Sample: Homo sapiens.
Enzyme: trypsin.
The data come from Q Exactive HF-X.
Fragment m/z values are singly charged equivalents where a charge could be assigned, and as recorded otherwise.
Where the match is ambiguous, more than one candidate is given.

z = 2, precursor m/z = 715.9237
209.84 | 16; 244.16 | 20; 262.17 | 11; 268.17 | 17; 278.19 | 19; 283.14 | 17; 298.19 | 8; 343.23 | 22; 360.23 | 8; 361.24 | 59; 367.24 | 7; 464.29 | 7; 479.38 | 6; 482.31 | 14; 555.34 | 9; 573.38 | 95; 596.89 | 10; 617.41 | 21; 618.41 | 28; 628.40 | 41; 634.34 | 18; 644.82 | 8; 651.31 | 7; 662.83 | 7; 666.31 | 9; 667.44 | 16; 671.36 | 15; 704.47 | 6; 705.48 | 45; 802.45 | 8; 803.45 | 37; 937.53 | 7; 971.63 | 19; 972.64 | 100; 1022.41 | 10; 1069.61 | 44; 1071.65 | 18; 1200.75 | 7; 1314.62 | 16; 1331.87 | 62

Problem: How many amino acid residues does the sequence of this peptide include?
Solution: Residue count: 12.

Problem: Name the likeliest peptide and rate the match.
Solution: K(+4.03)EVPAVPET(+79.97)LK(+4.03)K(+4.03) (99%)

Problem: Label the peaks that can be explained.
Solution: 244.16 [b2-H2O] | 262.17 [b2] | 268.17 [VPA internal] | 343.23 [b3-H2O] | 361.24 [b3] | 367.24 [VPAV internal] | 479.38 [y4-H3PO4] | 628.40 [b6] | 705.48 [y6-H3PO4] | 803.45 [y6] | 937.53 [b9-H3PO4] | 972.64 [y9-H3PO4] | 1200.75 [y11-H3PO4]